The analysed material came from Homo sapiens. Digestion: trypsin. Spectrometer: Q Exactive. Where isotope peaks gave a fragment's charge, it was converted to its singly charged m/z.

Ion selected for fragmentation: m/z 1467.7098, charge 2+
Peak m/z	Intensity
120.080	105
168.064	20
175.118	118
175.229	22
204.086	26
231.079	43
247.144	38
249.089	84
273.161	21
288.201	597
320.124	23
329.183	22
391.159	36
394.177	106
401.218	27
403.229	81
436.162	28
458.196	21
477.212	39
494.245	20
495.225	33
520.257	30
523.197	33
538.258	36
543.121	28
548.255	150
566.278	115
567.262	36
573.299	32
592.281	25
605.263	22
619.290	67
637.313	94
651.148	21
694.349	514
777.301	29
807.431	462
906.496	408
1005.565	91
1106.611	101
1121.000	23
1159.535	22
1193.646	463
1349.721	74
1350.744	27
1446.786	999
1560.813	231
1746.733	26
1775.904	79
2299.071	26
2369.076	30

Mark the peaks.
| m/z | ion |
|---|---|
| 175.118 | y1 +R |
| 288.201 | y2 +L |
| 403.229 | y3 +D |
| 694.349 | y6 +GAY |
| 807.431 | y7 +L |
| 906.496 | y8 +V |
| 1005.565 | y9 +V |
| 1106.611 | y10 +T |
| 1193.646 | y11 +S |
| 1349.721 | y13 +GV |
| 1446.786 | y14 +P |
| 1560.813 | y15 +N |
| 1775.904 | y17 +SQ |
| 247.144 | b2 +FV |
| 394.177 | b3 +M[Oxidation] |
| 495.225 | b4 +T |
| 477.212 | b4-H2O |
| 548.255 | b5-H2O |
| 573.299 | b6-CH4SO |
| 619.290 | b6-H2O |
| 231.079 | int. M[Oxidation]T-H2O |
| 249.089 | int. M[Oxidation]T |
| 320.124 | int. M[Oxidation]TA |
| 391.159 | int. M[Oxidation]TAA |
| 436.162 | int. C[Carbamidomethyl]FQ |
| 458.196 | int. QSQN |
| 523.197 | int. SC[Carbamidomethyl]FQ |
| 120.080 | imm. F |

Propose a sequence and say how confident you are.
FVM[Oxidation]TAASC[Carbamidomethyl]FQSQNPGVSTVVLGAYDLR - 99%

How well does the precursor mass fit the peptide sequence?
A theoretical m/z of 1467.7099 puts the error at 0.0 ppm.